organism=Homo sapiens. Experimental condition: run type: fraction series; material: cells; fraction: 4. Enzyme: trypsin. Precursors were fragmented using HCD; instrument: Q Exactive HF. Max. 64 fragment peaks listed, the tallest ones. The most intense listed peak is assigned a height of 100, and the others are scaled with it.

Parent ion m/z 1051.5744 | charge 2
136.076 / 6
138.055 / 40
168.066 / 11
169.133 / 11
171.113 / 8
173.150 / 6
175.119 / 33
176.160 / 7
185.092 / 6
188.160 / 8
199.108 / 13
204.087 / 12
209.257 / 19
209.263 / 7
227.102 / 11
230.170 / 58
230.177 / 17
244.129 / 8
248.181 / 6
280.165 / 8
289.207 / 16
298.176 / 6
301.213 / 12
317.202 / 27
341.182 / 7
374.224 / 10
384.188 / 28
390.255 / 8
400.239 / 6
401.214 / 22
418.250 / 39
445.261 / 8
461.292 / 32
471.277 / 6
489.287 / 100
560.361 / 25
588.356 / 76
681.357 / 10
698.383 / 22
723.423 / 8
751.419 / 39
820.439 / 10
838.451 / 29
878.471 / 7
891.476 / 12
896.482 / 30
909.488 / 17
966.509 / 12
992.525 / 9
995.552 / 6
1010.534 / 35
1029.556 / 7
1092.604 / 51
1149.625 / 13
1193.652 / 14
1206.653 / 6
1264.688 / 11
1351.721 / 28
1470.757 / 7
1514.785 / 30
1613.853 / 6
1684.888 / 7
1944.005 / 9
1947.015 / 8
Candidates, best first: {"[TMT6plex]-STAVYSATPVPTPSLPER": 0.99}
Chemical formula: C91[13C]4H153N22[15N]O30; Bond coverage: 13 of 17; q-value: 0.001; Protein match: Small ribosomal subunit protein mS35 (MRPS35, P82673); Position in protein: 23-40; Protein's organism: Homo sapiens; Termini: one end was not made by the enzyme; Residues whose order the peaks leave open: P11-T12, P13-L15, P16-E17
Matched peaks: 136.076 -> imm(Y), 171.113 -> internal AV, 175.119 -> y1, 185.092 -> internal PS, 199.108 -> internal TP, 227.102 -> internal PE, 230.170 -> intact tag, 280.165 -> internal TPV-H2O, 289.207 -> a1, 298.176 -> internal TPV, 317.202 -> b1, 384.188 -> y3-NH3, 390.255 -> a2, 400.239 -> b2-H2O, 401.214 -> y3, 418.250 -> b2, 461.292 -> a3, 471.277 -> b3-H2O, 489.287 -> b3, 560.361 -> a4, 588.356 -> b4, 681.357 -> y6-NH3, 698.383 -> y6, 723.423 -> a5, 751.419 -> b5, 820.439 -> b6-H2O, 838.451 -> b6, 878.471 -> y8-H2O, 891.476 -> b7-H2O, 896.482 -> y8, 909.488 -> b7, 992.525 -> b8-H2O, 995.552 -> y9, 1010.534 -> b8, 1092.604 -> y10, 1193.652 -> y11, 1206.653 -> b10, 1264.688 -> y12, 1351.721 -> y13, 1514.785 -> y14, 1613.853 -> y15, 1684.888 -> y16